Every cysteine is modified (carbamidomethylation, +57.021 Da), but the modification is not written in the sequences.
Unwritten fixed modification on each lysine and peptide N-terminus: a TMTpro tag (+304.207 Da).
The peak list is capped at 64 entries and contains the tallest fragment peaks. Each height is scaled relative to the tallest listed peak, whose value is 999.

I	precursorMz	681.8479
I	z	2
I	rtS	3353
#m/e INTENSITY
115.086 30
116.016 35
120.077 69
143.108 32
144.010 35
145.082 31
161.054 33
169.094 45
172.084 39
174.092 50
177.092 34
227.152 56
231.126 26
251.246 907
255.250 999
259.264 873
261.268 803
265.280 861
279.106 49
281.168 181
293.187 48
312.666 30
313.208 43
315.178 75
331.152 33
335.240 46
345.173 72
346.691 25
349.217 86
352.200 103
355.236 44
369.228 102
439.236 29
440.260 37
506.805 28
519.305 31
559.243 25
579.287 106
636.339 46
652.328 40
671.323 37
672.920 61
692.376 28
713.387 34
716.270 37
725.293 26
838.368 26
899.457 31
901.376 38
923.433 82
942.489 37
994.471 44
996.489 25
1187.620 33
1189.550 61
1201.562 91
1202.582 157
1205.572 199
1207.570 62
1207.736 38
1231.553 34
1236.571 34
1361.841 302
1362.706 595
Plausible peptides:
#1 CNLACAPPR - 0.90
Formula: C50[13C]7H96N16[15N]2O16S2
Calculated mass: 1361.6869 Da
Error: -4.1 ppm
Intensity explained: 6%
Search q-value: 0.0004
Neutral mass: 1361.681 Da
Assigned peaks:
| m/z | ion |
|---|---|
| 352.200 | y3-NH3 |
| 369.228 | y3 |
| 440.260 | y4 |
| 579.287 | b2 |
| 671.323 | y6 |
| 692.376 | b3 |
| 923.433 | b5 |
| 994.471 | b6 |

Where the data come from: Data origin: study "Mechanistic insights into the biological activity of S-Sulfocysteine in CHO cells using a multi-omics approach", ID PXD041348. organism=Cricetulus griseus. Digest: trypsin. The peptides were measured on timsTOF Pro.